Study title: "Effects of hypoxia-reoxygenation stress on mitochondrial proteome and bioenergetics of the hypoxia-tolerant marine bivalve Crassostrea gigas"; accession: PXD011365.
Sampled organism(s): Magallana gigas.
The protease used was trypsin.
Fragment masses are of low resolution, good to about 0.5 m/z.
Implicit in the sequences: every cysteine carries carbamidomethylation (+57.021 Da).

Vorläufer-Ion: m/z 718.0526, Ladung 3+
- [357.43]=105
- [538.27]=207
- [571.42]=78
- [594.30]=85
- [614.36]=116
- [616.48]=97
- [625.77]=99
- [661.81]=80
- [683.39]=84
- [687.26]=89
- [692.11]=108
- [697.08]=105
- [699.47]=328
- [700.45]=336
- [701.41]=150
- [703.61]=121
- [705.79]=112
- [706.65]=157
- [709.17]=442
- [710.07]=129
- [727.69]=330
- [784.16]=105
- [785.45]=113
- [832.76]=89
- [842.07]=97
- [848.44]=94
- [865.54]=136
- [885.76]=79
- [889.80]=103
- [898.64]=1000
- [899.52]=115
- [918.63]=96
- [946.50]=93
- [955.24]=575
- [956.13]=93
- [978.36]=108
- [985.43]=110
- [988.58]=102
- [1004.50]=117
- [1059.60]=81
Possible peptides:
1. QIAAAMIPPEVIDDSMILPK (90%)
Error: +1.9 ppm
Intensity explained: 43%
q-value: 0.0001
Taxon: Magallana gigas
Precursor neutral mass: 2151.136 Da
Peak identities:
357.43,y3
699.47,b7
727.69,y13(2+)
784.16,y14(2+)
785.45,y7-H2O
842.07,b16(2+)
865.54,a9
898.64,b17(2+)
918.63,y8
955.24,b18(2+)